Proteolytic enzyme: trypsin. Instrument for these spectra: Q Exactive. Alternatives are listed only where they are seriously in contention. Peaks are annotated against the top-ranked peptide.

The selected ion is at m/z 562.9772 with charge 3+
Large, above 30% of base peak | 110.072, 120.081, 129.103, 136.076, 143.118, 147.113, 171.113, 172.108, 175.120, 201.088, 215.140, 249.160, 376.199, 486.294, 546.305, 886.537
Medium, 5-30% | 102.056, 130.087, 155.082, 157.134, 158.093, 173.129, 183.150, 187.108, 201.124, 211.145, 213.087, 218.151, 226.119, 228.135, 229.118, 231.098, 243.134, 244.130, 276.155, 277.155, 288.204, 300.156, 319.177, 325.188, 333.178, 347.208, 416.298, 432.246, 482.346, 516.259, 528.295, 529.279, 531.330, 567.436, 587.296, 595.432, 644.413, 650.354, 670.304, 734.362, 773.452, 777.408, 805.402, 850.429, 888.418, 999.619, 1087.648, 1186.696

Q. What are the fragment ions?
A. 175.120 = y1 +R | 288.204 = y2 +I | 416.298 = y3 +K | 531.330 = y4 +D | 644.413 = y5 +L | 773.452 = y6 +E | 886.537 = y7 +L | 999.619 = y8 +L | 243.134 = b2 +LE | 158.093 = y1-NH3 | 670.304 = b6-H2O | 215.140 = a2 | 102.056 = imm. E

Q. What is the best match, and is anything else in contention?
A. LEDSDKLLELDKIR (confidence 0.90)